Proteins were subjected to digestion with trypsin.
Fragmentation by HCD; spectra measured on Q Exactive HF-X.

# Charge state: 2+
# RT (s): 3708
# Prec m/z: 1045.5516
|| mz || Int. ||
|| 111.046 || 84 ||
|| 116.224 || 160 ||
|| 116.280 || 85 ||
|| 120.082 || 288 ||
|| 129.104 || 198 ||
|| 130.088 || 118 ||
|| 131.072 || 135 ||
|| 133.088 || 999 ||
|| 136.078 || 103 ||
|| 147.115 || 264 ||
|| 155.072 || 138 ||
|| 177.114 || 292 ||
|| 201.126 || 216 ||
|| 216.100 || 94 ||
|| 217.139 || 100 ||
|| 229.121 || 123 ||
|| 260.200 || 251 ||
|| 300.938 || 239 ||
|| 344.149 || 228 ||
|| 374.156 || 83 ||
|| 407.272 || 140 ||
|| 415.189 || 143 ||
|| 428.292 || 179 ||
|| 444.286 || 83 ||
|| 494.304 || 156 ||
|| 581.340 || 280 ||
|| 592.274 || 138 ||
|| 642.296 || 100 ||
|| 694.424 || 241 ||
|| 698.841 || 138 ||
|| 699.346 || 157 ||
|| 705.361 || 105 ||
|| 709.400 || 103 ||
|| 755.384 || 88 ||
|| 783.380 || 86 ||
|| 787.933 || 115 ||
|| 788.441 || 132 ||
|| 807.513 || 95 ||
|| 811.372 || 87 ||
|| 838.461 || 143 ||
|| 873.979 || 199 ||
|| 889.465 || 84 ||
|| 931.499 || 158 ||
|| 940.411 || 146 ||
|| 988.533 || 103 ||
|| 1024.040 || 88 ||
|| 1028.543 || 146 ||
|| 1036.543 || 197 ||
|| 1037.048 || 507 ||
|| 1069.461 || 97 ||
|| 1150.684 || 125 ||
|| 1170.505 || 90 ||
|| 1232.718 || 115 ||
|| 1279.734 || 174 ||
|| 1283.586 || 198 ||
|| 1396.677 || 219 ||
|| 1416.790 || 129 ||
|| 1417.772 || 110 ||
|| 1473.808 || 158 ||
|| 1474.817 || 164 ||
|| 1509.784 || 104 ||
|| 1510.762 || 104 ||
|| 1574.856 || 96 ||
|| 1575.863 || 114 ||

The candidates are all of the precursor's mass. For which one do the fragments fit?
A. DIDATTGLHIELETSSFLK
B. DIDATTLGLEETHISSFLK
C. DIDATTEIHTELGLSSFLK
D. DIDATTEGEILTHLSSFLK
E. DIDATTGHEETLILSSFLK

DIDATTGHEETLILSSFLK, candidate E. b and y ions with a match: 16 for A, 18 for B, 18 for C, 18 for D and 28 for E.

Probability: 99%
Ions assigned: 1037.048 (prec-NH3^2); 120.082 (imm F); 581.340 (y5); 147.115 (y1); 260.200 (y2); 694.424 (y6); 344.149 (b3); 1396.677 (b13); 201.126 (a2); 873.979 (y16^2); 1283.586 (b12); 129.104 (y1-H2O); 1036.543 (prec-H2O^2); 1279.734 (y11); 1474.817 (y13 iso1); 1473.808 (y13); 931.499 (y17^2); 699.346 (b13^2 iso1); 494.304 (y4); 940.411 (b9); 415.189 (b4); 838.461 (y15^2); 407.272 (y3); 698.841 (b13^2); 788.441 (y14^2 iso1); 1416.790 (y12); 1150.684 (y10); 229.121 (b2); 130.088 (y1-NH3); 787.933 (y14^2); 1575.863 (y14 iso1); 1509.784 (b14); 642.296 (b12^2); 1069.461 (b10); 1574.856 (y14); 807.513 (y7); 1170.505 (b11); 755.384 (b14^2); 811.372 (b8)